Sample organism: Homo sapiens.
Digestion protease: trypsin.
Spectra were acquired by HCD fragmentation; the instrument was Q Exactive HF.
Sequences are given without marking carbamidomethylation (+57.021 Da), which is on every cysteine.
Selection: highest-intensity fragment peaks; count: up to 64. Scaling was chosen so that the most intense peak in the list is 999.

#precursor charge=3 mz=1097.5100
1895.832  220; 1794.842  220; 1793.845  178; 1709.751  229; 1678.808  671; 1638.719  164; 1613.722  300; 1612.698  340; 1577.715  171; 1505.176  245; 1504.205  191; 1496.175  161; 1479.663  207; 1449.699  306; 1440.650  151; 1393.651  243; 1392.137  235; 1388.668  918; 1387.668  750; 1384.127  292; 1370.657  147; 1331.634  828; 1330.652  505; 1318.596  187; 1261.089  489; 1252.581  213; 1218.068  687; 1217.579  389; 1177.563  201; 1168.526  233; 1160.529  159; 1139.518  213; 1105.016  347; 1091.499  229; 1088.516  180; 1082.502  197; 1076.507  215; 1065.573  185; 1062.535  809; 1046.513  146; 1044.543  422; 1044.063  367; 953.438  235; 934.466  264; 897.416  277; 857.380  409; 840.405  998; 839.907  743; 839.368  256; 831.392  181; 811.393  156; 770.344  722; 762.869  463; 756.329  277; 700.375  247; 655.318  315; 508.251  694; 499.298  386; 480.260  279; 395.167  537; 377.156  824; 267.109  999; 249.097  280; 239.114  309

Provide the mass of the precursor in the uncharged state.
3289.508 Da, the result of (m/z minus 1.00728) times 3.

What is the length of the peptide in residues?
30 residues in total.

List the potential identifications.
HEQIFDSPQGPNFN[Deamidated]GPHGPGNQSFSNPLNR
P(correct): 99%

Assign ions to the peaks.
y(4)	499.298
y(6)	700.375
y(8)	934.466
y(9)	1062.535
y(12)	1330.652
y(13)	1387.668
y(14)^2	762.869
y(15)^2	811.393
y(16)	1678.808
y(16)^2	839.907
y(17)	1793.845
y(17)^2	897.416
y(20)^2	1076.507
y(21)^2	1105.016
y(23)^2	1217.579
y(24)^2	1261.089
y(25)^2	1318.596
y(26)^2	1392.137
b(2)	267.109
b(3)	395.167
b(4)	508.251
b(5)	655.318
b(6)	770.344
b(7)	857.380
b(9)	1082.502
b(10)	1139.518
b(14)	1612.698
y(13)-NH3	1370.657
y(16)-NH3^2	831.392
y(22)-NH3^2	1160.529
y(24)-NH3^2	1252.581
y(28)-NH3^2	1504.205
b(2)-H2O	249.097
b(3)-H2O	377.156
b(7)-H2O	839.368
b(13)-H2O	1479.663
a(2)	239.114
a(4)	480.260
parent-H2O^3	1091.499
y(16)^2 isotope	840.405
y(13) isotope	1388.668
y(17) isotope	1794.842